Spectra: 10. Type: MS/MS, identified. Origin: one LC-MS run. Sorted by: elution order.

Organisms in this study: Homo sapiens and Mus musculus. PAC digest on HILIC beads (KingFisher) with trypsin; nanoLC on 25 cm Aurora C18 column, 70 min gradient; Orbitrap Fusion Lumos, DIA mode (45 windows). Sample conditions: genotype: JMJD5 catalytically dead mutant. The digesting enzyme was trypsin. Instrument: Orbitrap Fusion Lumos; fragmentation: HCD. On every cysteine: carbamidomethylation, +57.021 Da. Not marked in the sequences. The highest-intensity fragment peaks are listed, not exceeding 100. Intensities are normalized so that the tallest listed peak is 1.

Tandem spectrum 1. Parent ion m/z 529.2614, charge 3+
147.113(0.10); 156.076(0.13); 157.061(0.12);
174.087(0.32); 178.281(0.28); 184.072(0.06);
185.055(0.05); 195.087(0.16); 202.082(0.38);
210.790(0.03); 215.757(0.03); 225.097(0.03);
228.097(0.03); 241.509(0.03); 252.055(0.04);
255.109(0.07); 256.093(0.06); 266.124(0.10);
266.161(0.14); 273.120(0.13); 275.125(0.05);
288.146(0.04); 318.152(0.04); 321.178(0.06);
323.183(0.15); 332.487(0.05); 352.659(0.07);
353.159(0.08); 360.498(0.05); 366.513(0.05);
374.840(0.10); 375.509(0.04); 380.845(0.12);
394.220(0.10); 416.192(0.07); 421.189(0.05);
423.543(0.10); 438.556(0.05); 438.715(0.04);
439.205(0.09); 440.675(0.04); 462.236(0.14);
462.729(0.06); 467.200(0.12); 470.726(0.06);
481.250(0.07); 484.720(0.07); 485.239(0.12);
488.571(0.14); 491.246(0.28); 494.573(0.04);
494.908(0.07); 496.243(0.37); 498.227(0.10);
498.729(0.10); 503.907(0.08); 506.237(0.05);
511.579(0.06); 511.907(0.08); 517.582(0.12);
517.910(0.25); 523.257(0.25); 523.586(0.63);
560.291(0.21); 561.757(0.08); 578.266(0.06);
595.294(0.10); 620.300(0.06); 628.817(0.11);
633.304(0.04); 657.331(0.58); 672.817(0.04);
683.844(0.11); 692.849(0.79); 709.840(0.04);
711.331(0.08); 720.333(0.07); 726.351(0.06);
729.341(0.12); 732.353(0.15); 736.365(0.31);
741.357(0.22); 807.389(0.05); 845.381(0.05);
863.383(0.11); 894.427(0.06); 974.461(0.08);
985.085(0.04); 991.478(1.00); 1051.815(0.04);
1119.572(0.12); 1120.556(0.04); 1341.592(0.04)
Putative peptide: NSAGHKPSSNRESSK - secure
Order not shown by the fragments: S9-E12
Ion assignments:
mz,ion
991.478,y9+
692.849,y13++
523.586,prec-NH3+++
657.331,y12++
202.082,b2+
496.243,y9++
174.087,a2+
736.365,y14++
491.246,y14+++
523.257,prec-H2O+++
560.291,y10++
195.087,int. GH
323.183,int. GHK
266.161,int. HK
462.236,y13+++
273.120,b3+
1119.572,y10+
467.200,b5+
628.817,y11++
683.844,y13-H2O++
147.113,y1+
595.294,b6+
394.220,int. AGHK
266.124,int. AGH
439.205,y8-NH3++
353.159,int. SAGH
974.461,y9-NH3+
711.331,b14-H2O++
255.109,b3-H2O+
720.333,b14++
321.178,y3+
894.427,y8+
578.266,b6-NH3+
256.093,b3-NH3+
184.072,b2-H2O+
438.556,y12+++
185.055,b2-NH3+
807.389,y7+
438.715,y8-H2O++
633.304,b12++
225.097,b5-H2O++

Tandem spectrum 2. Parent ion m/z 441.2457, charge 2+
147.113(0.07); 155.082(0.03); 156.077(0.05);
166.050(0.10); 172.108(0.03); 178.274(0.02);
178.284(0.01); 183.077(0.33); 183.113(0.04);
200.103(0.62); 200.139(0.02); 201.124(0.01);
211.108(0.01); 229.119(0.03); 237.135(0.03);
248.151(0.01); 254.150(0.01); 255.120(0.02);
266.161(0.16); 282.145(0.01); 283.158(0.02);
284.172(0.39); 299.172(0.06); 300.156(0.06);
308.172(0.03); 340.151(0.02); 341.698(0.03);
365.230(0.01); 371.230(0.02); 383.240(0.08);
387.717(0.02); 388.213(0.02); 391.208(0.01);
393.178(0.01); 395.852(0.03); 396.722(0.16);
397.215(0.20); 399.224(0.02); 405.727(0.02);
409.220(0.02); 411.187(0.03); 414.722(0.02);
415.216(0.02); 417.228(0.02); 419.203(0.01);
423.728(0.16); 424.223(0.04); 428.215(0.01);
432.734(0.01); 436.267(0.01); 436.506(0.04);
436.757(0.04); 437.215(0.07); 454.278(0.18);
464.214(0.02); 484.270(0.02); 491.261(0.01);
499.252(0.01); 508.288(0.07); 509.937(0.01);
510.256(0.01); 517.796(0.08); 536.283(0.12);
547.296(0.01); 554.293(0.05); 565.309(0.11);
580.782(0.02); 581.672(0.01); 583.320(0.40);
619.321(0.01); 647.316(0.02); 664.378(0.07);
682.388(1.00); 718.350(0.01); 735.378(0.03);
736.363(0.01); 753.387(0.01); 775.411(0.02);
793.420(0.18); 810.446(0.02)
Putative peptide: AQVEAVHK - secure
Order not shown by the fragments: none
Ion assignments:
mz,ion
682.388,y6+
200.103,b2+
583.320,y5+
284.172,y2+
183.077,b2-NH3+
397.215,y7-NH3++
793.420,y7-NH3+
454.278,y4+
266.161,y2-H2O+
396.722,y7-H2O++
565.309,y5-H2O+
383.240,y3+
664.378,y6-H2O+
147.113,y1+
437.215,int. EAVH
299.172,b3+
300.156,int. VEA
411.187,b4-NH3+
172.108,a2+
237.135,int. VH
735.378,b7+
308.172,int. AVH
229.119,int. VE
341.698,y6++
405.727,y7++
283.158,y5-H2O++
399.224,int. VEAV
810.446,y7+
211.108,int. VE-H2O
499.252,b5+
365.230,y3-H2O+
282.145,b3-NH3+
432.734,prec-NH3++
436.267,y4-H2O+
428.215,b4+
718.350,b7-NH3+
201.124,int. VE-CO

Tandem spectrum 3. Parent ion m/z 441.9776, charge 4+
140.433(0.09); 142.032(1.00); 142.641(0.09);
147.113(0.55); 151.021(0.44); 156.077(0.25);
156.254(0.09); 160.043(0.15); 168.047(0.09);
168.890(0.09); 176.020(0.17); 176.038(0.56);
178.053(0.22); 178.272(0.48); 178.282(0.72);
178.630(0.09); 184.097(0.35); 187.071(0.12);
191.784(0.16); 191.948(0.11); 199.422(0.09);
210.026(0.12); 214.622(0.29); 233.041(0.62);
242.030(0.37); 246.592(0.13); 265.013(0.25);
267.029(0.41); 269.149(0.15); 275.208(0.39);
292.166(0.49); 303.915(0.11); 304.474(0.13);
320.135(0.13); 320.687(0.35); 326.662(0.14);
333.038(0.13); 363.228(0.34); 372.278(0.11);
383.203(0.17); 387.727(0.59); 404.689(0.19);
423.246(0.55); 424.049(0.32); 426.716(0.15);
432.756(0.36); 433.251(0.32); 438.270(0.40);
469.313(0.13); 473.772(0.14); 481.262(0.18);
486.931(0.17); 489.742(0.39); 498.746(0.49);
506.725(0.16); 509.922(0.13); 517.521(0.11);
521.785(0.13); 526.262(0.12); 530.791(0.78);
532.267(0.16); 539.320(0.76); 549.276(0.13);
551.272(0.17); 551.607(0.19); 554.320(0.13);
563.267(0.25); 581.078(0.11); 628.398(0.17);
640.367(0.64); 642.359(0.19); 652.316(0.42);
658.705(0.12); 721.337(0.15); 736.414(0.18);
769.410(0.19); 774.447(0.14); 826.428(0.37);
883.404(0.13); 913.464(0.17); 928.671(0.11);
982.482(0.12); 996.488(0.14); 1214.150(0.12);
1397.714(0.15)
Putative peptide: IGHRSVDSSGETTYKK - secure
Order not shown by the fragments: H3-D7
Ion assignments:
mz,ion
539.320,y4+
640.367,y5+
147.113,y1+
498.746,b10++
438.270,y3+
275.208,y2+
489.742,b10-H2O++
826.428,y7+
320.687,y5++
563.267,b11++
769.410,y6+
551.607,y15+++ 13C
913.464,y8+
551.272,y15+++
383.203,b7++
532.267,y14+++
426.716,b8++
996.488,b10+
982.482,y9-H2O+

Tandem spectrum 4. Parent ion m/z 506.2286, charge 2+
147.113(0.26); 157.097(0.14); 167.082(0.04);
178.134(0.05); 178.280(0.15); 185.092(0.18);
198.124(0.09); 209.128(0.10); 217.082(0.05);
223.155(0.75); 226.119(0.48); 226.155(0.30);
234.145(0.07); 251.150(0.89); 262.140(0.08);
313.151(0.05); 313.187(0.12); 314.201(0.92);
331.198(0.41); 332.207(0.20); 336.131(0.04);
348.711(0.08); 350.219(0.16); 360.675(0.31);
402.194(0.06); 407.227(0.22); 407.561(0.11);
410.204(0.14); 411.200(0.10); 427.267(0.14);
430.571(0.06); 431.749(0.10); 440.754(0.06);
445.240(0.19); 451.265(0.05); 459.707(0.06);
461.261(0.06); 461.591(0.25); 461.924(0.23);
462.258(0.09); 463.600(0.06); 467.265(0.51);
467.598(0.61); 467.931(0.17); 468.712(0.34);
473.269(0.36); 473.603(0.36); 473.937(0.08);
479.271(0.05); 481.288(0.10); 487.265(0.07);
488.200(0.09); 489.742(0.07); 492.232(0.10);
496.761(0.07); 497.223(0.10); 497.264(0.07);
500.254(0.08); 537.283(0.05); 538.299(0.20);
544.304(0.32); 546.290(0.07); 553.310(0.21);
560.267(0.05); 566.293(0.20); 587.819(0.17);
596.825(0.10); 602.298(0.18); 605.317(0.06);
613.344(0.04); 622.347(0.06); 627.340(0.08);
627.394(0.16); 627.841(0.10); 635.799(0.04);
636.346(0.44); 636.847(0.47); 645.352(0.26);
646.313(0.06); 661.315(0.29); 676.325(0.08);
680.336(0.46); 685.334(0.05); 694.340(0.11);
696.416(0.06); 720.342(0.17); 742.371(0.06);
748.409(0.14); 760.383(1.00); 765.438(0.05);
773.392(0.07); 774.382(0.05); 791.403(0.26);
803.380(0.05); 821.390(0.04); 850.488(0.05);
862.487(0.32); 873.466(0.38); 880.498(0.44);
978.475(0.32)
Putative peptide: (pyro)-QSHRIDTDG - probable
Order not shown by the fragments: Q1-H3
Ion assignments:
mz,ion
468.712,b8++
360.675,b6++
720.342,b6+
492.232,b4+
497.223,prec-H2O++
411.200,b7++
676.325,y6+
605.317,b5+
402.194,b7-H2O++
459.707,b8-H2O++
803.380,b7-H2O+
336.131,b3+
821.390,b7+
Looks chimeric with: HLVTDNPSK (2+), giving y1+ 147.113, y2+ 234.145, b2+ 251.150, y3+ 331.198, b3+ 350.219, y4+ 445.240, b4+ 451.265, y5+ 560.267, b5+ 566.293, y6+ 661.315, b6+ 680.336, y7+ 760.383, y8+ 873.466

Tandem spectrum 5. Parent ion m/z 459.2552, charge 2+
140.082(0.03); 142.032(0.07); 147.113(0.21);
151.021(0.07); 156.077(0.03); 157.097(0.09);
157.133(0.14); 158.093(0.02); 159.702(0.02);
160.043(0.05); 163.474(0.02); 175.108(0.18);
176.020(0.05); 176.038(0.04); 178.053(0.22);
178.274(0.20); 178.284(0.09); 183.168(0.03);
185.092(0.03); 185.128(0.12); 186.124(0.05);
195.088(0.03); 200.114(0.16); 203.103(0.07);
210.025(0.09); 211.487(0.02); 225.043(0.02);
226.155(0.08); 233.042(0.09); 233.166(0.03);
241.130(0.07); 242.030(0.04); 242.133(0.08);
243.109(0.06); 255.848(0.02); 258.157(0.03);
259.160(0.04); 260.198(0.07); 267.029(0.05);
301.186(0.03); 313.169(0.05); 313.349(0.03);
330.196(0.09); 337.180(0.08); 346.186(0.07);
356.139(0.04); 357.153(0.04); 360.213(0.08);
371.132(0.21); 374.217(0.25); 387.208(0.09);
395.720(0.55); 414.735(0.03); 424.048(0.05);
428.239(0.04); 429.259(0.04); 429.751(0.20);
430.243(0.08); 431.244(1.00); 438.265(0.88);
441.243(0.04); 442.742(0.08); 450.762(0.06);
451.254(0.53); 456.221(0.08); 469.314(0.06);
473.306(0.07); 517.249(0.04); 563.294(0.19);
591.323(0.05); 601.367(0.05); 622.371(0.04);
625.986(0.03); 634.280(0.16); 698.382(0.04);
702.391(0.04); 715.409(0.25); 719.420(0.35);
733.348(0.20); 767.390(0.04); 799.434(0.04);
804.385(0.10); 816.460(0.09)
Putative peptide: TTNQNVIK - probable
Order not shown by the fragments: N5-V6
Ion assignments:
mz,ion
715.409,y6+
147.113,y1+
175.108,a2+
816.460,y7+
203.103,b2+
260.198,y2+
473.306,y4+
601.367,y5+
698.382,y6-NH3+
799.434,y7-NH3+
185.092,b2-H2O+
301.186,y5++

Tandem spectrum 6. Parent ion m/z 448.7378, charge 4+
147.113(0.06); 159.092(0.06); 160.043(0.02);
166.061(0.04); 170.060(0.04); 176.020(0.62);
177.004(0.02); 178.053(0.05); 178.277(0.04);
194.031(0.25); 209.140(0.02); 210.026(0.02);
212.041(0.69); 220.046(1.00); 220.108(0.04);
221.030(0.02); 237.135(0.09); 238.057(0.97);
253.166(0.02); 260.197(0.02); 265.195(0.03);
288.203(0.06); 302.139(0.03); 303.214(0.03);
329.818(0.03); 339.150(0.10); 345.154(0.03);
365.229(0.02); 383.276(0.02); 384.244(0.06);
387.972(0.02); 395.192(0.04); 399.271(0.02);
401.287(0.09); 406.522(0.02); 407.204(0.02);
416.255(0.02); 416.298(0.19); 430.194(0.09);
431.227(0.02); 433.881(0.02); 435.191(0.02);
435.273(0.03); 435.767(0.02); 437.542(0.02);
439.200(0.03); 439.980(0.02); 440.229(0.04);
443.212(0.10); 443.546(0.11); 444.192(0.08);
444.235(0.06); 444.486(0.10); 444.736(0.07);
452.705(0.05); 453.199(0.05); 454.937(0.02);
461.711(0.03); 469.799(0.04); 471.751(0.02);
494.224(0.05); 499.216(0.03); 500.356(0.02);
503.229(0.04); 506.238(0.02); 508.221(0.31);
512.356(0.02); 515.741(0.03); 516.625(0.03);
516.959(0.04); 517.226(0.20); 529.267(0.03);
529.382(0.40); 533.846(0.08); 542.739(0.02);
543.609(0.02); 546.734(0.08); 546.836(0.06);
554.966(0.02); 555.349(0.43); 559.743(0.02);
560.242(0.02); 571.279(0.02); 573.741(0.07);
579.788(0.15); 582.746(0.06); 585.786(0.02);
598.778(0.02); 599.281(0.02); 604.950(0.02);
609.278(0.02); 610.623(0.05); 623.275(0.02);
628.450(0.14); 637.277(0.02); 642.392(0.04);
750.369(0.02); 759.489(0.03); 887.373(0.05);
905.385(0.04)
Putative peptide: EDHERTHQMVLLRK - secure
Order not shown by the fragments: H3-H7
Ion assignments:
mz,ion
529.382,y4+
508.221,b8-H2O++
517.226,b8++
416.298,y3+
628.450,y5+
444.486,prec-NH3++++
444.192,b7-H2O++
573.741,b9-H2O++
444.736,prec-NH3++++ 13C
582.746,b9++
147.113,y1+
444.235,prec-H2O++++
453.199,b7++
887.373,b7-H2O+
905.385,b7+
516.959,y12+++ 13C
759.489,y6+
303.214,y2+
265.195,y4++
516.625,y12+++
345.154,b8+++
623.275,b10-H2O++
512.356,y4-NH3+
554.966,y13+++
399.271,y3-NH3+
435.767,y7-NH3++
383.276,int. LLR

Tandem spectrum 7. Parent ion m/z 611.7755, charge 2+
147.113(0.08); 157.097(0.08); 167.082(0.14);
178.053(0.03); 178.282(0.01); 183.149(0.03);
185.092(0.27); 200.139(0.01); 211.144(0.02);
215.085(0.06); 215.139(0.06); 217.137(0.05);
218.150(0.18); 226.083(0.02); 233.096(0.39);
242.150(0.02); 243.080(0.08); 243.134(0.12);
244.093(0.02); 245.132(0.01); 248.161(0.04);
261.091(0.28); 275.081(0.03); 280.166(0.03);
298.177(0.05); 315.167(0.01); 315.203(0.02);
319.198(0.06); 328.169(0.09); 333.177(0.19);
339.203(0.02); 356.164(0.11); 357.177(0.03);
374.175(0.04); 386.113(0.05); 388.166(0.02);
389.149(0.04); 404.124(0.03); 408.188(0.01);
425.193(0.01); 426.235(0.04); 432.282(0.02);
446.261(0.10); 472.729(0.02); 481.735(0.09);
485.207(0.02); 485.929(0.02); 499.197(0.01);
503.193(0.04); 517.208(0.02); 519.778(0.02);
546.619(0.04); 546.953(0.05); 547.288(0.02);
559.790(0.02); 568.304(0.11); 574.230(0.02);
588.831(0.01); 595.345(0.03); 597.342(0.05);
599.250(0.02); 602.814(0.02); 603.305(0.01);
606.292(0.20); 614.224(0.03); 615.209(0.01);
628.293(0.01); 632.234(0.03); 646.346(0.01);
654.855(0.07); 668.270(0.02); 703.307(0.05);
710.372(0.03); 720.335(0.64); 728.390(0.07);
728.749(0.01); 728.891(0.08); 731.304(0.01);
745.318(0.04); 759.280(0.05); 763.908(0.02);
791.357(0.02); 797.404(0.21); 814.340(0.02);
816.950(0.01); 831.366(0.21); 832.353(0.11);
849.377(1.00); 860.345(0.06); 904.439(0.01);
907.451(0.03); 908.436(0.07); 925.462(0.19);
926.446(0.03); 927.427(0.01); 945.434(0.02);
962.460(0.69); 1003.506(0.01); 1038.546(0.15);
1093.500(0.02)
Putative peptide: EMIENCLDAK - secure
Order not shown by the fragments: none
Ion assignments:
mz,ion
849.377,y7+
962.460,y8+
720.335,y6+
233.096,a2+
261.091,b2+
831.366,y7-H2O+
606.292,y5+
333.177,y3+
218.150,y2+
243.134,int. IE
832.353,y7-NH3+
356.164,b3-H2O+
446.261,y4+
481.735,y8++
243.080,b2-H2O+
147.113,y1+
215.139,int. IE-CO
703.307,y6-NH3+
217.137,int. MI-CO
386.113,int. ENC-H2O
759.280,b6-H2O+
503.193,int. NCLD
389.149,int. CLD
374.175,b3+
275.081,int. NC
404.124,int. ENC
357.177,int. IEN
1093.500,y9+
485.207,b4-H2O+
517.208,int. IENC
945.434,y8-NH3+
244.093,int. EN
226.083,int. EN-H2O
388.166,int. NCL
472.729,y8-H2O++
599.250,b5-H2O+
200.139,y2-H2O+
315.167,y3-H2O+
245.132,int. MI
425.193,y7++

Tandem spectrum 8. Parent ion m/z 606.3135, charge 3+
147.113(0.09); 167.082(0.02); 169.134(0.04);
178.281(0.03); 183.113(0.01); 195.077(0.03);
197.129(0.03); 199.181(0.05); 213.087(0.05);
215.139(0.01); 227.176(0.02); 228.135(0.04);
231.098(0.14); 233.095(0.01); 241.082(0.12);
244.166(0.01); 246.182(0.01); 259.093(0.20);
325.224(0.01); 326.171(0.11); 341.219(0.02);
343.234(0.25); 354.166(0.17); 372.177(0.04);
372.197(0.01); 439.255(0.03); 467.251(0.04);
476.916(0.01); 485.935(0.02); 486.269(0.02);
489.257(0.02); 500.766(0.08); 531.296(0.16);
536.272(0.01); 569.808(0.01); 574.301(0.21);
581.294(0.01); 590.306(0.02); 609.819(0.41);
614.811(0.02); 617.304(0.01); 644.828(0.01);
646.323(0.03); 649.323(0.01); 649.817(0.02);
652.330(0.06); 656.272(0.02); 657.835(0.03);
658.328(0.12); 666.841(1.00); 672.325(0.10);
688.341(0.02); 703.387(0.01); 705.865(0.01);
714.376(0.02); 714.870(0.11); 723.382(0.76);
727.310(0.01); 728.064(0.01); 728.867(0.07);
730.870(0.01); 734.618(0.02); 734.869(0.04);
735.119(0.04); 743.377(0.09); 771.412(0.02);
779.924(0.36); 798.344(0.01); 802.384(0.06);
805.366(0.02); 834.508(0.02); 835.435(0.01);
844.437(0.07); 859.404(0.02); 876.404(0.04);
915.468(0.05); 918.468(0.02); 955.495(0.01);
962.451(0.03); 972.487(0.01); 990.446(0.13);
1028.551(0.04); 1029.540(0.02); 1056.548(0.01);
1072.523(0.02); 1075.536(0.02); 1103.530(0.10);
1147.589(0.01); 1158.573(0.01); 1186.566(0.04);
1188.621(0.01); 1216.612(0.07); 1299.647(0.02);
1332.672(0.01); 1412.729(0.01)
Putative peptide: EEILNAFRTPDGMPVK - secure
Order not shown by the fragments: R8-T9, G12-M13
Ion assignments:
mz,ion
666.841,y12++
723.382,y13++
609.819,y11++
779.924,y14++
343.234,y3+
574.301,y10++
259.093,b2+
354.166,b3-H2O+
531.296,y5+
231.098,a2+
241.082,b2-H2O+
658.328,y12-NH3++
714.870,y13-NH3++
147.113,y1+
743.377,y7+
500.766,y9++
652.330,b6-H2O+
199.181,int. IL-CO
213.087,int. PD
372.177,b3+
467.251,b4-H2O+
228.135,int. LN
169.134,int. PV-CO
657.835,y12-H2O++
197.129,int. PV
646.323,y6+
227.176,int. IL
341.219,int. ILN
489.257,int. NAFR
714.376,y13-H2O++
771.412,y14-NH3++
325.224,y3-H2O+
246.182,y2+
1332.672,y12+
581.294,b5-H2O+
835.435,y15-H2O++
955.495,b8-H2O+
1056.548,b9-H2O+
1147.589,y10+

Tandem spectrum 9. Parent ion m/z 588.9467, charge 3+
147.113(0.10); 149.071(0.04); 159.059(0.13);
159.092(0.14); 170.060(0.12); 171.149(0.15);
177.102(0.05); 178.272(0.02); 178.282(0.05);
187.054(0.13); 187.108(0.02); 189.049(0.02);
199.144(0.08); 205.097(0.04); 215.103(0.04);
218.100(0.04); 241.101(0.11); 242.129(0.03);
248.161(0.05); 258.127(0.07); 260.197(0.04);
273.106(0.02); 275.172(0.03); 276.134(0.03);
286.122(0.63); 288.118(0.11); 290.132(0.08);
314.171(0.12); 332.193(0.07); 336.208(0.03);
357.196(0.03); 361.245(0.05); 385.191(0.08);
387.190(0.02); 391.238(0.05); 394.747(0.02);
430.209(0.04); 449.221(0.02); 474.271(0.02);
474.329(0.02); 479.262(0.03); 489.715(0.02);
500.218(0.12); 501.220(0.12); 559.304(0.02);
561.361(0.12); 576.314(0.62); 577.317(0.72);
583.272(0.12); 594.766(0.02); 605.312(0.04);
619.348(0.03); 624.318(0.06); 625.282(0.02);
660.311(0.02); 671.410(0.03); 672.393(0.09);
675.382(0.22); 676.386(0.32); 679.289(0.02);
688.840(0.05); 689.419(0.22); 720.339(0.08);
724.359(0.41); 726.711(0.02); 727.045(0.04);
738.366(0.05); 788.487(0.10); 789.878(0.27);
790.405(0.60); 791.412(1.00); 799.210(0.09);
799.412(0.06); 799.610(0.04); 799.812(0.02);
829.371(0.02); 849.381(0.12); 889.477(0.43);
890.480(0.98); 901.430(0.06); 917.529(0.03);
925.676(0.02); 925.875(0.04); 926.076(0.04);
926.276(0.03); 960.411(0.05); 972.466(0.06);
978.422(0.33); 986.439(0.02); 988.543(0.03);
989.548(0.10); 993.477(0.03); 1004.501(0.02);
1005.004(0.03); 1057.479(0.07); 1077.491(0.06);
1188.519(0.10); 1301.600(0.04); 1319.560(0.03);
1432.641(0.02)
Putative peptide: WMAEIERDDIDMLK - probable
Order not shown by the fragments: I5-D9, I10-D11
Ion assignments:
mz,ion
724.359,y12++
789.878,y13++
159.092,Imm-W
583.272,prec-NH3+++
147.113,y1+
290.132,a2+
624.318,y10++
688.840,y11++
391.238,y3+
260.197,y2+
619.348,y5+
679.289,b11-NH3++
Looks chimeric with: KPTFMDEEVQSILTK (3+), giving y2+ 248.161, y3+ 361.245, b4+ 474.271, y4+ 474.329, y5+ 561.361, b5+ 605.312, y6+ 689.419, b6+ 720.339, y7+ 788.487, b7+ 849.381, y8+ 917.529, b8+ 978.422, b9+ 1077.491

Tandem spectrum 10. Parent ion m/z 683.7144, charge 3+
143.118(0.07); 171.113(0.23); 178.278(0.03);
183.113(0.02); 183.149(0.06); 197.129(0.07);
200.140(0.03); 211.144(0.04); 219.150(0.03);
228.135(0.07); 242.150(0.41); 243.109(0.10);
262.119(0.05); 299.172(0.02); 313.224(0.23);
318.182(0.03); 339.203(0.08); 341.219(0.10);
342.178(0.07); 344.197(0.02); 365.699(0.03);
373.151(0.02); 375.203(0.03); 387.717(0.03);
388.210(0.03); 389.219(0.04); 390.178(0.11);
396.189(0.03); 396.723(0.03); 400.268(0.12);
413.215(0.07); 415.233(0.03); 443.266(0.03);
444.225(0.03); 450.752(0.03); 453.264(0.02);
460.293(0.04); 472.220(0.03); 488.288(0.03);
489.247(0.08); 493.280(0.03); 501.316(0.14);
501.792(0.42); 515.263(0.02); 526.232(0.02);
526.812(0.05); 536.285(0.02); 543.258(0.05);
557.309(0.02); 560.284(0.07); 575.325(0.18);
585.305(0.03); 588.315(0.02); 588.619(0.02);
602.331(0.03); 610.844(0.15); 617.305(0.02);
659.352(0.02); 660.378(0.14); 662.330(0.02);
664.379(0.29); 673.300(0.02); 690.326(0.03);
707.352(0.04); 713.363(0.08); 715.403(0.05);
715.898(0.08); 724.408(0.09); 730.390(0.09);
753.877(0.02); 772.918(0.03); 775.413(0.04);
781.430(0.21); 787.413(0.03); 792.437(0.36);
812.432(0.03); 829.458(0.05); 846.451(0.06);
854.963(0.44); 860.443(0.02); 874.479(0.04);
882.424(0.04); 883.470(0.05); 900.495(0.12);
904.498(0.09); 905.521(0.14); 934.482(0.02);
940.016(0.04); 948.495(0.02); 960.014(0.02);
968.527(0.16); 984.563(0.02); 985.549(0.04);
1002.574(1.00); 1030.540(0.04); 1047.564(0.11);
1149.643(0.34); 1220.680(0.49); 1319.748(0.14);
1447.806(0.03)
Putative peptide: LGAVFNQVAFPLQYTPRK - secure
Order not shown by the fragments: P16-K18
Ion assignments:
mz,ion
1002.574,y8+
1220.680,y10+
854.963,y14++
501.792,y8++
242.150,b3+
792.437,y6+
1149.643,y9+
664.379,y5+
313.224,a4+
171.113,b2+
781.430,y13++
575.325,y9++
968.527,y17++
610.844,y10++
660.378,y11++
1319.748,y11+
905.521,y7+
501.316,y4+
400.268,y3+
900.495,b9+
390.178,int. FNQ
1047.564,b10+
243.109,int. NQ
341.219,b4+
730.390,b7+
724.408,y12++
904.498,y15++
489.247,int. VFNQ
339.203,int. PLQ
713.363,b7-NH3+
715.898,y12-NH3++
342.178,int. NQV
143.118,a2+
228.135,int. QV
413.215,int. NQVA
183.149,int. PL-CO
846.451,y14-NH3++
262.119,int. FN
715.403,y12-H2O++
829.458,b8+
883.470,b9-NH3+
1030.540,b10-NH3+
460.293,a5+
211.144,int. PL
940.016,y16++
985.549,y8-NH3+
775.413,y6-NH3+
318.182,int. AVF
388.210,y6-NH3++
585.305,b6-NH3+
812.432,b8-NH3+
493.280,y8-NH3++
488.288,b5+
375.203,int. GAVF
772.918,y13-NH3++
602.331,b6+
396.723,y6++
415.233,int. VAFP
200.140,int. QV-CO
387.717,y6-H2O++
1447.806,y12+
299.172,int. QVA
960.014,y17-NH3++
984.563,y8-H2O+
453.264,y7++